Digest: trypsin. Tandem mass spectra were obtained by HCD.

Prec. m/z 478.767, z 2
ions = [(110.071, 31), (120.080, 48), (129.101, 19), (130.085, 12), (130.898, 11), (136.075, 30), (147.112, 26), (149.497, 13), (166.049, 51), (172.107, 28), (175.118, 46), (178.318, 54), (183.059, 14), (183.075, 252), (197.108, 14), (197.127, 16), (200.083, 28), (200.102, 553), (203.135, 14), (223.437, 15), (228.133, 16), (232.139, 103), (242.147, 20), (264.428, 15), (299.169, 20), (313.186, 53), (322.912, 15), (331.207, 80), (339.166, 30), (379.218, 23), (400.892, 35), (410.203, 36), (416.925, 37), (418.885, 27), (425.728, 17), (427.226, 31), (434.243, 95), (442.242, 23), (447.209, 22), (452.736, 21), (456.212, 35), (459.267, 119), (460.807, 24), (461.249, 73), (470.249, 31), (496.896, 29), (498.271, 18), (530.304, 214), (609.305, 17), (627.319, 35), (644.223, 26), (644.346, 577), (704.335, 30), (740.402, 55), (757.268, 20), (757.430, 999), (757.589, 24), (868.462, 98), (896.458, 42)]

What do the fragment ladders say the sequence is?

The precursor at m/z 478.767, charge 2+, has a neutral mass of 955.519 Da.

y ions in order from the C-terminus, measured from water plus a proton (19.018):
y1 175.118: +156.100 = R
y2 232.139: +57.021 = G
y3 331.207: +99.068 = V
y4 459.267: +128.060 = Q
y5 530.304: +71.037 = A
y6 644.346: +114.042 = N
y7 757.430: +113.084 = L/I
Going from the last y ion to the whole peptide (MH+): 199.10 = perhaps A + Q (order unknown)

b series (read from the N-terminus; start 1.007, a proton):
b2 200.102: +199.095 = perhaps A + Q (order unknown)
b3 313.186: +113.084 = L/I
b4 427.226: +114.040 = N
b5 498.271: +71.045 = A

Result: (199.095 Da)LNAQVGR, incomplete where a mass is shown. Read L as L or I.

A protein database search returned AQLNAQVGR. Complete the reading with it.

Gap 199.095 -> AQ (199.096)
Total: 955.520 Da calculated, 955.519 Da from the precursor.

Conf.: high, 99%
Fragment ions:
a2	172.107
y1	175.118
b2-NH3	183.075
b2	200.102
int(LN)	228.133
y2	232.139
int(QL)	242.147
int(LNA)	299.169
b3	313.186
y3	331.207
y7²⁺	379.218
b4-NH3	410.203
b4	427.226
y4-NH3	442.242
y4	459.267
precursor-NH3²⁺	470.249
b5	498.271
y5	530.304
y6-NH3	627.319
y6	644.346
y7-NH3	740.402
y7	757.430
y8-NH3	868.462